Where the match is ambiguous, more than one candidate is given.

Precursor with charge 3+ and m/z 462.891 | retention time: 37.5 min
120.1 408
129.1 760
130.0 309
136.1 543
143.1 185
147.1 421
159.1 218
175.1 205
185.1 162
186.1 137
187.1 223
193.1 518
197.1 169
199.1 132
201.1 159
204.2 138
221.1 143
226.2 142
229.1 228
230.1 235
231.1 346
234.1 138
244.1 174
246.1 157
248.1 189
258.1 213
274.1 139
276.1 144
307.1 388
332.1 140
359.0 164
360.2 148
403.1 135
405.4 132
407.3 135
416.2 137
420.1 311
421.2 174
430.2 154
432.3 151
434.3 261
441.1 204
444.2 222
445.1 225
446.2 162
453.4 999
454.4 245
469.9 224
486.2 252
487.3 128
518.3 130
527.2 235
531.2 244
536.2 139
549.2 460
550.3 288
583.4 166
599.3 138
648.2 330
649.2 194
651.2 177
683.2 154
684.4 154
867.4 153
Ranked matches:
1. GYIDASEDGFK[Carbamidomethyl]K (likely, 70%)
Precursor neutral mass: 1385.651 Da
Fragment ions: 120.1 -> immonium F, 129.1 -> y1-H2O, 136.1 -> immonium Y, 147.1 -> y1, 193.1 -> a2, 221.1 -> b2, 332.1 -> y2, 434.3 -> y7^2, 469.9 -> y8^2, 518.3 -> y4-H2O or y9-H2O^2, 527.2 -> y9^2, 536.2 -> y4, 651.2 -> y5, 867.4 -> y7

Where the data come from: Sample species: Exaiptasia diaphana. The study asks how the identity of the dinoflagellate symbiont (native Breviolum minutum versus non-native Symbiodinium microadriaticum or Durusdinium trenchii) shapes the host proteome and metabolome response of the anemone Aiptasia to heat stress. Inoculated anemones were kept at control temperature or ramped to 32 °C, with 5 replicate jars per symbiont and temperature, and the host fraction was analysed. Recorded for this sample: material: host tissue fraction (symbionts removed). Protease used: trypsin. Acquisition: HCD on Orbitrap Fusion Lumos. The fragment scans are low resolution (about ±0.5 m/z).